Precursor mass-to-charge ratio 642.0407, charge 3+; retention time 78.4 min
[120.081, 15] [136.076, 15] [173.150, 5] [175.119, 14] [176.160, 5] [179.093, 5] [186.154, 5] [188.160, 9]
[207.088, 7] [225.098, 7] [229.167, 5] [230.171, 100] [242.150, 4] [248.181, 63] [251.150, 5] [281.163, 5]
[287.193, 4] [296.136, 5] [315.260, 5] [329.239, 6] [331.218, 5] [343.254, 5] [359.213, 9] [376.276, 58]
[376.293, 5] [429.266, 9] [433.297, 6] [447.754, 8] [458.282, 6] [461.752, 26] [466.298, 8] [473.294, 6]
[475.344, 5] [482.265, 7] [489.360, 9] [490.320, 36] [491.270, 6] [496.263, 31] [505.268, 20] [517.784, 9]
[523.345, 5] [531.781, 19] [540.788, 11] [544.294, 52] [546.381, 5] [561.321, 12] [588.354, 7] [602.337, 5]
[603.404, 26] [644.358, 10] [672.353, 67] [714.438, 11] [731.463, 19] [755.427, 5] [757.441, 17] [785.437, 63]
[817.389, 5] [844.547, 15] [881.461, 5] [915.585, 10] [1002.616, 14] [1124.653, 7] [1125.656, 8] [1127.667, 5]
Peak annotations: 376.276 -> y1 +K[TMT6plex], 490.320 -> y2 +N, 603.404 -> y3 +L, 731.463 -> y4 +Q, 844.547 -> y5 +L, 915.585 -> y6 +A, 1002.616 -> y7 +S, 429.266 -> b2 +[TMT6plex]-AQ, 544.294 -> b3 +D, 672.353 -> b4 +Q, 785.437 -> b5 +L, 461.752 -> b6++ +H, 505.268 -> b7++ +S, 540.788 -> b8++ +A, 473.294 -> y2-NH3, 714.438 -> y4-NH3, 496.263 -> b7-H2O++, 531.781 -> b8-H2O++, 644.358 -> a4, 757.441 -> a5, 207.088 -> internal HS-H2O, 225.098 -> internal HS, 242.150 -> internal QL, 251.150 -> internal LH, 296.136 -> internal HSA, 230.171 -> tag ion
Top candidate: [TMT6plex]-AQDQLHSALQLNK[TMT6plex]
Match confidence: 99%
Modifications: a TMT 6/10/11-plex tag on the N-terminus and a TMT 6/10/11-plex tag on K13
Chemical formula: C78[13C]8H144N22[15N]2O25
Theoretical neutral mass: 1923.0944 Da
Precursor error: +3.1 ppm
Intensity explained: 67%
Cleavages seen: 11 of 12
Taxon: Mus musculus
Measured neutral mass: 1923.100 Da

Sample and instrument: The biological source of the sample is Mus musculus. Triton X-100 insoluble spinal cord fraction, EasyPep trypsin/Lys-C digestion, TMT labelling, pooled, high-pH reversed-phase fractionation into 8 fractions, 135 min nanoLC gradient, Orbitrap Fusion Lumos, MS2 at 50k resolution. Sample details: material: spinal cord, Triton X-100 insoluble fraction; extract: 0.5% Triton X-100 insoluble fraction. Protease used: trypsin. Note that the instrument was Orbitrap Fusion Lumos.